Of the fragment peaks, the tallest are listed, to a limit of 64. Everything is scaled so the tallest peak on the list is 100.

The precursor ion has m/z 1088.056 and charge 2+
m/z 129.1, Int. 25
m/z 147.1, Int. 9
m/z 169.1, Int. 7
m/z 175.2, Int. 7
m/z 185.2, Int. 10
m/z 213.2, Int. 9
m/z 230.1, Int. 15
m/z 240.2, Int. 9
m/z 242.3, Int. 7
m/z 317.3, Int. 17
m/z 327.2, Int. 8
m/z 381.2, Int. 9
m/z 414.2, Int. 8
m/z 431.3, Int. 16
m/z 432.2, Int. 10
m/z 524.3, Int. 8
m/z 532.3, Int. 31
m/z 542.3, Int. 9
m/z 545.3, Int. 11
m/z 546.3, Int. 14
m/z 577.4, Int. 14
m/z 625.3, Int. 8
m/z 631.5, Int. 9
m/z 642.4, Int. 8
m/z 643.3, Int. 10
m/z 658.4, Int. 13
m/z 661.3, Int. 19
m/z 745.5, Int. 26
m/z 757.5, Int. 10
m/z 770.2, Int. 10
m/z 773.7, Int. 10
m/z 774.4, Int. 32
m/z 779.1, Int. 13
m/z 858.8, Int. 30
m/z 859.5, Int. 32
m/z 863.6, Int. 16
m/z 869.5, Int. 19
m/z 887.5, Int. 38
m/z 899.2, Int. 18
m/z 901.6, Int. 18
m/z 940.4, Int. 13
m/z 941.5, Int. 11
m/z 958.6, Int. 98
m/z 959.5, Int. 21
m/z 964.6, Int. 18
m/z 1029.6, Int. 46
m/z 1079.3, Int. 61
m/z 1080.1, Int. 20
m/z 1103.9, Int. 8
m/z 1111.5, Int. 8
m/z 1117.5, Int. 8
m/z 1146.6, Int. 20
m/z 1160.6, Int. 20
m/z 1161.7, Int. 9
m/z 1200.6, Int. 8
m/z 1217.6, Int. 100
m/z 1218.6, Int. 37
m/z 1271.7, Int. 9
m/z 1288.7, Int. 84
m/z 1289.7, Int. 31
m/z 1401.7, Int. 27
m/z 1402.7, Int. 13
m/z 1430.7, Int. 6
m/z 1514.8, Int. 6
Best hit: TKSNDDLLAGMAGGVNVTNGIK - very high, 99%
Molecular formula: C90H155N27O33S
Monoisotopic mass: 2174.1001 Da
Matched intensity: 74%
Bond coverage: 13 of 21
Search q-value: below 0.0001
What each peak is: {"129.1": "y1-H2O", "147.1": "y1", "213.2": "b2-NH3", "230.1": "b2", "242.3": "y2-H2O", "317.3": "y3 or b3", "431.3": "b4 or y4", "532.3": "y5", "546.3": "b5", "631.5": "y6", "643.3": "b6-H2O", "661.3": "b6", "745.5": "y7", "774.4": "b7", "859.5": "a8", "869.5": "b8-H2O", "887.5": "b8", "901.6": "y9", "940.4": "b9-H2O", "958.6": "y10 or b9", "964.6": "y20-H2O²⁺", "1029.6": "y11", "1079.3": "precursor-H2O²⁺", "1146.6": "b11", "1160.6": "y12", "1161.7": "y12 M+1", "1217.6": "y13", "1218.6": "y13 M+1", "1271.7": "y14-NH3", "1288.7": "y14", "1289.7": "y14 M+1", "1401.7": "y15", "1402.7": "y15 M+1", "1430.7": "b15", "1514.8": "y16"}

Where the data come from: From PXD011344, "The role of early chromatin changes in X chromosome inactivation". The specimen is from Mus musculus. Experimental condition: strain: TX1072 female embryonic stem cell line or derived clone; material: embryonic stem cell nuclear extract; extract: anti-FLAG immunoprecipitation, on-bead digest. Proteolysis was carried out with trypsin. Fragmentation by HCD; spectra measured on Orbitrap Fusion. Fragment masses are of low resolution, good to about 0.5 m/z.